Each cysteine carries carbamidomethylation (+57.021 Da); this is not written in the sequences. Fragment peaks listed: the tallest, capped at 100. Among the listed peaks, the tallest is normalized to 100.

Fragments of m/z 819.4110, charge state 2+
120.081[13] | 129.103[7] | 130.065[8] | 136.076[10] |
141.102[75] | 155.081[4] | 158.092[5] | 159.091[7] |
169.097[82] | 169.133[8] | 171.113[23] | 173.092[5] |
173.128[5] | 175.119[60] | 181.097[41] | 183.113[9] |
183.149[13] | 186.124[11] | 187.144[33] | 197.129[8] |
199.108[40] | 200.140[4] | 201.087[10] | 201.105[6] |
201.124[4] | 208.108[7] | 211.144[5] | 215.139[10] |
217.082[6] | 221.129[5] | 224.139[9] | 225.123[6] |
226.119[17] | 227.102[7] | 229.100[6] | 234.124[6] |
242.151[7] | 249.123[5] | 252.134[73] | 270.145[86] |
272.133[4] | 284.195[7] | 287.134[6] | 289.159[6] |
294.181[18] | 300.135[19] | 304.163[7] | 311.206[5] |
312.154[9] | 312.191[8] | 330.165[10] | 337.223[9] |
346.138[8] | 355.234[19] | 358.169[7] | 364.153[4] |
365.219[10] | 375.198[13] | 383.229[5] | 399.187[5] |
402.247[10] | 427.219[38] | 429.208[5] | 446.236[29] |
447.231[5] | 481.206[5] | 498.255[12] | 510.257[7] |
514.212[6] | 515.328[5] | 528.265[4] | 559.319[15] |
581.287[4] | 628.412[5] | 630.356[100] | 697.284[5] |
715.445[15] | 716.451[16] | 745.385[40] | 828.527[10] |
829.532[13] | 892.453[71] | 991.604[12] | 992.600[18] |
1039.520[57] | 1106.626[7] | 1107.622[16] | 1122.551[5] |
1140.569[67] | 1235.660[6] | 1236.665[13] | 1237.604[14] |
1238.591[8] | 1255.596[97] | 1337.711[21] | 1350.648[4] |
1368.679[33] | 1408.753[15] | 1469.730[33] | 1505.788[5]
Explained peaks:
ion	m/z
imm(F)	120.08
a2+	141.10
y1-NH3+	158.09
b2+	169.10
int. PT-CO	171.11
int. AE-CO	173.09
y1+	175.12
int. PT-H2O	181.10
int. TI-CO	187.14
int. TI-H2O	197.13
int. PT	199.11
int. AE	201.09
int. TI	215.14
int. DT	217.08
int. TF-CO	221.13
a3+	242.15
int. TF	249.12
b3-H2O+	252.13
b3+	270.15
y2-NH3+	287.13
int. PTI-H2O	294.18
y2+	304.16
int. TID-H2O	312.15
int. PTI	312.19
int. TID	330.17
int. DTF-H2O	346.14
a4+	355.23
y3-NH3+	358.17
int. DTF	364.15
b4-H2O+	365.22
y3+	375.20
b4+	383.23
int. PTID	427.22
y4-NH3+	429.21
y4+	446.24
int. FFDA	481.21
b5+	498.26
int. PTIDT	528.27
y5+	559.32
y6+	630.36
y7+	745.39
y8+	892.45
y9+	1039.52
y10-H2O+	1122.55
y10+	1140.57
y11+	1255.60
y12+	1368.68
y13+	1469.73
Candidates:
* APTIDTFFDAIAAER (0.99)
Modifications: none
Monoisotopic mass: 1636.8097 Da
Mass error: -1.4 ppm
Intensity explained: 75%
Backbone bonds with an ion: 13 of 14
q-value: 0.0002
Protein: Nephrocystin 3-like N-terminal domain-containing protein (KXV57_000471, A0A9P8N8D5)
Protein's organism: Aspergillus fumigatus
Measured neutral mass: 1636.807 Da

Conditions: Organism(s): Aspergillus fumigatus CEA10. Sample conditions: strain: CEA10; extract: SDS buffer extract. Peptides were produced with trypsin as the protease. For these measurements the instrument was Q Exactive HF.